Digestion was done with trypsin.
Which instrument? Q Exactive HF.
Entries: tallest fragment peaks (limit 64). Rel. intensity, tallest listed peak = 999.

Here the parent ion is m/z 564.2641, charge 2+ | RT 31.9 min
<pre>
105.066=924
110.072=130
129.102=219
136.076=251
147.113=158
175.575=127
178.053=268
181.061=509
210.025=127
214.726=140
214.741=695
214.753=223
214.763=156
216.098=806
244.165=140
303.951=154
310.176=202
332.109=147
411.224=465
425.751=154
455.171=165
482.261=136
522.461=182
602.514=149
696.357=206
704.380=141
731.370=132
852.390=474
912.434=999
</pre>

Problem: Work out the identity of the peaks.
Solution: {"147.113": "y1", "310.176": "y2", "411.224": "y3", "482.261": "y4", "696.357": "y6", "912.434": "y8", "216.098": "b2", "129.102": "y1-H2O", "332.109": "int(SED)", "136.076": "Y immonium"}

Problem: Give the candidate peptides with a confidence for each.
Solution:
  SQSEDVATYK, probability 0.99

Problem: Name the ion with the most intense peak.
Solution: The signal at m/z 912.434 corresponds to y8, namely the last 8 residues (SEDVATYK), charge 1+.

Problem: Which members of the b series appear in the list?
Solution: b2.

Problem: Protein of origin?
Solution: Histone acetyltransferase KAT2A (Kat2a, Q9JHD2), residues 275 to 284.

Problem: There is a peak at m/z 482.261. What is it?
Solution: The peak at m/z 482.261 comes from y4, that is, the last 4 residues (ATYK), charge 1+.